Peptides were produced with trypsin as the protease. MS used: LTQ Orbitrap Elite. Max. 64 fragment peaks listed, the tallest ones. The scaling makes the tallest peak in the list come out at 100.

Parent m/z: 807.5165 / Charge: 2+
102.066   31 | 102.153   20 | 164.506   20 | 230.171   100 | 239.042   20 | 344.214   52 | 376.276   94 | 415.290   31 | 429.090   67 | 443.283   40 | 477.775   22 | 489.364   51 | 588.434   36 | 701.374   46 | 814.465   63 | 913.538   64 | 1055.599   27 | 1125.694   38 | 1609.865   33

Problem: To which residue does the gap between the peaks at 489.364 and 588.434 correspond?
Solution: They sit 99.070 apart, and that matches valine (V) (residue mass 99.068).

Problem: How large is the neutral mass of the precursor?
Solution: Take the m/z, subtract 1.00728, multiply what remains by 2, and you get 1613.018 Da.

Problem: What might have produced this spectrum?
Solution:
1. [TMT6plex]-NVEELVIVLK[TMT6plex] (99%)

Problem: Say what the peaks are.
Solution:
  230.17 whole tag
  344.21 b1
  376.28 y1
  415.29 a2
  443.28 b2
  489.36 y2
  588.43 y3
  701.37 b4
  814.47 b5
  913.54 b6
  1125.69 b8